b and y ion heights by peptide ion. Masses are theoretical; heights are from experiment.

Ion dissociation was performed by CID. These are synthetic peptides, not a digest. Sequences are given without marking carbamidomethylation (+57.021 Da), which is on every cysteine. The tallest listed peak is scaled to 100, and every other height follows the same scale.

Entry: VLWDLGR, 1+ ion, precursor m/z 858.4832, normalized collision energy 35
moz = 345.224 | h = 100.0 | ion = y3
moz = 399.239 | h = 3.3 | ion = b3
moz = 460.251 | h = 8.4 | ion = y4
moz = 514.266 | h = 14.7 | ion = b4
moz = 627.350 | h = 11.4 | ion = b5
moz = 646.331 | h = 7.2 | ion = y5
moz = 684.372 | h = 7.2 | ion = b6
moz = 759.415 | h = 4.0 | ion = y6

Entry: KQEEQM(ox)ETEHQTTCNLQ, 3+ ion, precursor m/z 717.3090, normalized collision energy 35
moz = 257.161 | h = 0.2 | ion = b2
moz = 258.127 | h = 0.3 | ion = b4^2
moz = 260.160 | h = 12.0 | ion = y2
moz = 322.156 | h = 0.4 | ion = b5^2
moz = 374.203 | h = 6.2 | ion = y3
moz = 386.203 | h = 1.9 | ion = b3
moz = 395.674 | h = 1.2 | ion = b6^2
moz = 460.195 | h = 1.3 | ion = b7^2
moz = 501.227 | h = 0.6 | ion = y8^2
moz = 510.719 | h = 1.8 | ion = b8^2
moz = 515.246 | h = 4.7 | ion = b4
moz = 534.234 | h = 16.0 | ion = y4
moz = 565.748 | h = 0.6 | ion = y9^2
moz = 575.240 | h = 1.3 | ion = b9^2
moz = 616.272 | h = 5.4 | ion = y10^2
moz = 635.282 | h = 10.9 | ion = y5
moz = 643.305 | h = 4.8 | ion = b5
moz = 643.770 | h = 4.8 | ion = b10^2
moz = 680.794 | h = 1.4 | ion = y11^2
moz = 707.799 | h = 26.9 | ion = b11^2
moz = 736.329 | h = 2.6 | ion = y6
moz = 754.311 | h = 0.2 | ion = y12^2
moz = 758.323 | h = 56.7 | ion = b12^2
moz = 790.340 | h = 3.2 | ion = b6
moz = 808.846 | h = 100.0 | ion = b13^2
moz = 818.341 | h = 0.7 | ion = y13^2
moz = 864.388 | h = 2.5 | ion = y7
moz = 882.862 | h = 1.5 | ion = y14^2
moz = 888.862 | h = 79.7 | ion = b14^2
moz = 919.383 | h = 2.4 | ion = b7
moz = 947.383 | h = 65.2 | ion = y15^2
moz = 1011.412 | h = 3.2 | ion = y16^2
moz = 1130.490 | h = 0.9 | ion = y9
moz = 1149.473 | h = 1.0 | ion = b9
moz = 1231.537 | h = 0.1 | ion = y10
moz = 1286.532 | h = 0.2 | ion = b10
moz = 1414.590 | h = 0.3 | ion = b11

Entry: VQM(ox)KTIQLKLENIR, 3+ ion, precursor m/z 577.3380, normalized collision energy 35
moz = 175.119 | h = 2.9 | ion = y1
moz = 228.134 | h = 12.7 | ion = b2
moz = 252.136 | h = 0.3 | ion = b4^2
moz = 266.148 | h = 0.3 | ion = y4^2
moz = 288.203 | h = 1.1 | ion = y2
moz = 322.690 | h = 1.2 | ion = y5^2
moz = 359.202 | h = 1.0 | ion = b6^2
moz = 375.170 | h = 3.6 | ion = b3
moz = 386.737 | h = 7.4 | ion = y6^2
moz = 402.246 | h = 7.7 | ion = y3
moz = 423.231 | h = 1.5 | ion = b7^2
moz = 443.279 | h = 6.6 | ion = y7^2
moz = 479.773 | h = 3.1 | ion = b8^2
moz = 503.265 | h = 4.2 | ion = b4
moz = 507.309 | h = 5.7 | ion = y8^2
moz = 531.289 | h = 20.9 | ion = y4
moz = 563.851 | h = 8.2 | ion = y9^2
moz = 600.363 | h = 5.6 | ion = b10^2
moz = 604.312 | h = 1.4 | ion = b5
moz = 614.375 | h = 13.0 | ion = y10^2
moz = 644.373 | h = 56.8 | ion = y5
moz = 664.884 | h = 2.7 | ion = b11^2
moz = 678.422 | h = 32.2 | ion = y11^2
moz = 717.396 | h = 3.6 | ion = b6
moz = 721.905 | h = 3.6 | ion = b12^2
moz = 751.940 | h = 100.0 | ion = y12^2
moz = 772.468 | h = 14.6 | ion = y6
moz = 778.447 | h = 8.8 | ion = b13^2
moz = 815.969 | h = 3.0 | ion = y13^2
moz = 845.455 | h = 5.0 | ion = b7
moz = 885.552 | h = 6.9 | ion = y7
moz = 958.539 | h = 8.7 | ion = b8
moz = 1013.610 | h = 2.3 | ion = y8
moz = 1086.634 | h = 0.5 | ion = b9
moz = 1126.694 | h = 0.5 | ion = y9
moz = 1199.718 | h = 0.1 | ion = b10
moz = 1227.742 | h = 1.1 | ion = y10
moz = 1328.761 | h = 0.3 | ion = b11
moz = 1355.837 | h = 0.1 | ion = y11

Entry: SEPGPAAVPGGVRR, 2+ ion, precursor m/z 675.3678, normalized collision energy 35
moz = 217.082 | h = 2.0 | ion = b2
moz = 314.135 | h = 1.2 | ion = b3
moz = 331.220 | h = 2.4 | ion = y2
moz = 371.156 | h = 4.1 | ion = b4
moz = 406.248 | h = 5.9 | ion = y8^2
moz = 430.288 | h = 0.7 | ion = y3
moz = 468.209 | h = 7.1 | ion = b5
moz = 487.310 | h = 3.4 | ion = y4
moz = 490.293 | h = 25.5 | ion = y10^2
moz = 518.804 | h = 17.6 | ion = y11^2
moz = 539.246 | h = 2.4 | ion = b6
moz = 544.331 | h = 5.4 | ion = y5
moz = 588.312 | h = 1.0 | ion = b13^2
moz = 610.283 | h = 6.1 | ion = b7
moz = 631.852 | h = 5.1 | ion = y13^2
moz = 641.384 | h = 100.0 | ion = y6
moz = 709.352 | h = 12.2 | ion = b8
moz = 740.453 | h = 19.1 | ion = y7
moz = 806.404 | h = 2.5 | ion = b9
moz = 811.490 | h = 11.2 | ion = y8
moz = 863.426 | h = 1.4 | ion = b10
moz = 882.527 | h = 2.7 | ion = y9
moz = 920.447 | h = 1.4 | ion = b11
moz = 979.580 | h = 7.6 | ion = y10
moz = 1019.516 | h = 7.3 | ion = b12
moz = 1036.601 | h = 6.6 | ion = y11
moz = 1133.654 | h = 4.7 | ion = y12
moz = 1175.617 | h = 21.2 | ion = b13

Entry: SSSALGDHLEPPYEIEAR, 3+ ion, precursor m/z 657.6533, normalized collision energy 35
moz = 188.103 | h = 0.1 | ion = y3^2
moz = 244.645 | h = 0.1 | ion = y4^2
moz = 246.156 | h = 1.1 | ion = y2
moz = 262.103 | h = 0.1 | ion = b3
moz = 309.166 | h = 0.1 | ion = y5^2
moz = 333.140 | h = 0.3 | ion = b4
moz = 375.199 | h = 0.5 | ion = y3
moz = 378.170 | h = 0.1 | ion = b8^2
moz = 390.698 | h = 0.1 | ion = y6^2
moz = 434.712 | h = 0.1 | ion = b9^2
moz = 439.224 | h = 0.8 | ion = y7^2
moz = 446.225 | h = 0.9 | ion = b5
moz = 487.751 | h = 100.0 | ion = y8^2
moz = 488.283 | h = 100.0 | ion = y4
moz = 499.233 | h = 2.5 | ion = b10^2
moz = 503.246 | h = 0.1 | ion = b6
moz = 547.759 | h = 2.4 | ion = b11^2
moz = 552.272 | h = 0.9 | ion = y9^2
moz = 596.286 | h = 1.1 | ion = b12^2
moz = 608.814 | h = 0.1 | ion = y10^2
moz = 617.325 | h = 1.3 | ion = y5
moz = 618.273 | h = 0.4 | ion = b7
moz = 677.817 | h = 1.4 | ion = b13^2
moz = 734.857 | h = 0.8 | ion = y12^2
moz = 742.339 | h = 1.2 | ion = b14^2
moz = 755.332 | h = 0.3 | ion = b8
moz = 763.368 | h = 8.3 | ion = y13^2
moz = 780.389 | h = 0.9 | ion = y6
moz = 798.881 | h = 0.7 | ion = b15^2
moz = 855.428 | h = 2.5 | ion = y15^2
moz = 868.416 | h = 0.4 | ion = b9
moz = 877.441 | h = 2.4 | ion = y7
moz = 974.494 | h = 4.7 | ion = y8
moz = 997.458 | h = 28.7 | ion = b10
moz = 1094.511 | h = 0.1 | ion = b11
moz = 1103.537 | h = 0.1 | ion = y9
moz = 1191.564 | h = 0.1 | ion = b12
moz = 1216.621 | h = 0.1 | ion = y10
moz = 1353.680 | h = 0.1 | ion = y11
moz = 1354.627 | h = 0.1 | ion = b13
moz = 1483.670 | h = 0.1 | ion = b14

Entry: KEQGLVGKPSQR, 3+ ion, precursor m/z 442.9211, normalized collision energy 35
moz = 152.092 | h = 1.1 | ion = y2^2
moz = 175.119 | h = 16.1 | ion = y1
moz = 222.116 | h = 2.3 | ion = b4^2
moz = 244.135 | h = 23.8 | ion = y4^2
moz = 258.145 | h = 9.4 | ion = b2
moz = 303.178 | h = 3.2 | ion = y2
moz = 308.182 | h = 11.0 | ion = y5^2
moz = 328.192 | h = 3.5 | ion = b6^2
moz = 356.703 | h = 10.9 | ion = b7^2
moz = 386.203 | h = 15.9 | ion = b3
moz = 386.227 | h = 15.9 | ion = y7^2
moz = 443.225 | h = 0.2 | ion = b4
moz = 469.277 | h = 6.3 | ion = b9^2
moz = 471.280 | h = 29.8 | ion = y9^2
moz = 487.262 | h = 100.0 | ion = y4
moz = 535.309 | h = 22.8 | ion = y10^2
moz = 556.309 | h = 76.5 | ion = b5
moz = 576.822 | h = 2.1 | ion = b11^2
moz = 599.831 | h = 52.9 | ion = y11^2
moz = 615.357 | h = 13.7 | ion = y5
moz = 655.377 | h = 21.9 | ion = b6
moz = 672.379 | h = 11.8 | ion = y6
moz = 712.399 | h = 14.8 | ion = b7
moz = 771.447 | h = 1.5 | ion = y7
moz = 840.494 | h = 4.2 | ion = b8
moz = 941.553 | h = 0.9 | ion = y9